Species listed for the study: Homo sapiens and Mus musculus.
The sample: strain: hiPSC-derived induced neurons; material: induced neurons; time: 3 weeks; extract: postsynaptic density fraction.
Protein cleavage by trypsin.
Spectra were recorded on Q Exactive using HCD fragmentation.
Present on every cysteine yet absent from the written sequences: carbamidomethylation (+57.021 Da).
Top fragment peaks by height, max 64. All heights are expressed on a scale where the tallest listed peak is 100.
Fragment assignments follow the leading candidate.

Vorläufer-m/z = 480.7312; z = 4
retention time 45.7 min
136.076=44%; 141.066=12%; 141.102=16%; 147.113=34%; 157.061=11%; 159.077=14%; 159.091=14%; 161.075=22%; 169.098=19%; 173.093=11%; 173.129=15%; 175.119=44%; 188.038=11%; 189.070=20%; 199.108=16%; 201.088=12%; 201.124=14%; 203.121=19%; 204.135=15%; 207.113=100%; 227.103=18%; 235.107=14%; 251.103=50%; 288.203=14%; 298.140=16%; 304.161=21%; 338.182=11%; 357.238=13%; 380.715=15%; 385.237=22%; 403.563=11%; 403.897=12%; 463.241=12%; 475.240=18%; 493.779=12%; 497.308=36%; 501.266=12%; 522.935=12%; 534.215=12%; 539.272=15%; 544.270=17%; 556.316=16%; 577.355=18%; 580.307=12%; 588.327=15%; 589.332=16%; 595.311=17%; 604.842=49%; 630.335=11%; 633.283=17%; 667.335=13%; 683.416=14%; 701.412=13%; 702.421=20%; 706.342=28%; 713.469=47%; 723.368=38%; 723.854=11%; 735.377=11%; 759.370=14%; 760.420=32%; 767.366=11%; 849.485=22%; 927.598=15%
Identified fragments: 147.113 [y1+ +K]; 589.332 [y5+]; 702.421 [y6+ +L]; 849.485 [y7+ +F]; 493.779 [y8++ +H]; 667.335 [y11++ +AEM[+15.9949]]; 767.366 [y13++ +AE]; 544.270 [y14+++ +P]; 189.070 [b2+ +GM]; 735.377 [y13-CH4SO++]; 161.075 [a2+]
Putative peptide: GMTPAEAEM[+15.9949]HFLENAKK
Est. probability: 0.80
Close rivals: GM[+15.9949]TPAEAEMHFLENAKK 0.10
Measured neutral mass: 1918.896 Da